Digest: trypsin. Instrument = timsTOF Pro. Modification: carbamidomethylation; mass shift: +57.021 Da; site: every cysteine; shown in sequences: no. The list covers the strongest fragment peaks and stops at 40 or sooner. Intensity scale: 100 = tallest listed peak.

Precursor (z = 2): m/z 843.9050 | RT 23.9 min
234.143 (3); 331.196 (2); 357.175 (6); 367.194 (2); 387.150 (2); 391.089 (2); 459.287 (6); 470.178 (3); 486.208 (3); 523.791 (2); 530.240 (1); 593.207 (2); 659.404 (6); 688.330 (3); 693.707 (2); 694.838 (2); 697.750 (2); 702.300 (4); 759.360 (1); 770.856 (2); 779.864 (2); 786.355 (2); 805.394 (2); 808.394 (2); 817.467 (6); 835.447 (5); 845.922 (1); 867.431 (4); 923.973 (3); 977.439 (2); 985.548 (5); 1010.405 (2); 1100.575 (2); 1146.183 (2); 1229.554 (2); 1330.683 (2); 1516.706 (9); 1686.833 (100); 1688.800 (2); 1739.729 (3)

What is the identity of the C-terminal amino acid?
Lysine, written K.

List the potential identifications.
AVADETDYYSIKPSK
P(correct): 90%

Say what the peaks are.
234.143: y2, 331.196: y3, 459.287: y4, 659.404: y6, 1516.706: y13, 808.394: y14++, 357.175: b4, 486.208: b5, 702.300: b7, 770.856: b14++, 1010.405: b9-H2O

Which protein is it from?
Pectinesterase (SAMN05444388_1073, A0A1M5QEV7), residues 167 to 181.

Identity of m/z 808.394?
What appears at m/z 808.394 is y14++, namely the last 14 residues (VADETDYYSIKPSK), charge 2+.

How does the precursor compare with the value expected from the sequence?
With a calculated m/z of 843.9147, the error comes to -11.5 ppm.

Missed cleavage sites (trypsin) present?
None were missed.